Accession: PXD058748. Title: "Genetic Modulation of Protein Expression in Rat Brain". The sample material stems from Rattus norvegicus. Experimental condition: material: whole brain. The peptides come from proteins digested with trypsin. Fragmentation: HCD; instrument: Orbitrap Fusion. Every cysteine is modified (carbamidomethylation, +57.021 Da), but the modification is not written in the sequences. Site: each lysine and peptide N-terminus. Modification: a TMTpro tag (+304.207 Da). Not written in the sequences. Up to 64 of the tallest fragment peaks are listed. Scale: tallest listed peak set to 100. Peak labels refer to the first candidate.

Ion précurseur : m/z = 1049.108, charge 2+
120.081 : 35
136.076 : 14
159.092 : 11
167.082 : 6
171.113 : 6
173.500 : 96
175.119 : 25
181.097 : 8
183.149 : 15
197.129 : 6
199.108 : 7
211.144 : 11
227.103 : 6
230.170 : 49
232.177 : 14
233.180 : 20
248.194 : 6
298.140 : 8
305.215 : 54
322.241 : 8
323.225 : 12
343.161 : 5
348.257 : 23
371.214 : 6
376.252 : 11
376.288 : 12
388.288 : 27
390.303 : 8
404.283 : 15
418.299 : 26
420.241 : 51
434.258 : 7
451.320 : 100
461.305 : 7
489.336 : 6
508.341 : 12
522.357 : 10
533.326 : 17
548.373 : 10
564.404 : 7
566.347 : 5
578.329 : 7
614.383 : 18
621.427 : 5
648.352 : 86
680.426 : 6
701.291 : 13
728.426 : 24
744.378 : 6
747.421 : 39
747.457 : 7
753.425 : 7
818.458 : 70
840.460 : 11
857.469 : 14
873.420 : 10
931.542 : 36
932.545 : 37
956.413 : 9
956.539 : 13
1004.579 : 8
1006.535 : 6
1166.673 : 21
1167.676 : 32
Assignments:
  451.320 y1 +K
  614.383 y2 +Y
  728.426 y3 +N
  857.469 y4 +E
  956.539 y5 +V
  1166.673 y7 +PI
  420.241 b1 +D
  533.326 b2 +L
  648.352 b3 +D
  747.421 b4 +V
  818.458 b5 +A
  931.542 b6 +L
  343.161 int. VEN
  136.076 Y immonium
  305.215 intact tag
  932.545 b6 M+1
ID: DLDVALPIVENYK - 99%
Modified residues: only the fixed ones
Molecular formula: C84[13C]14H159N17[15N]4O28
Calculated mass: 2096.2015 Da
Intensity explained: 47%
Cleavages seen: 11 of 12
Neutral mass: 2096.201 Da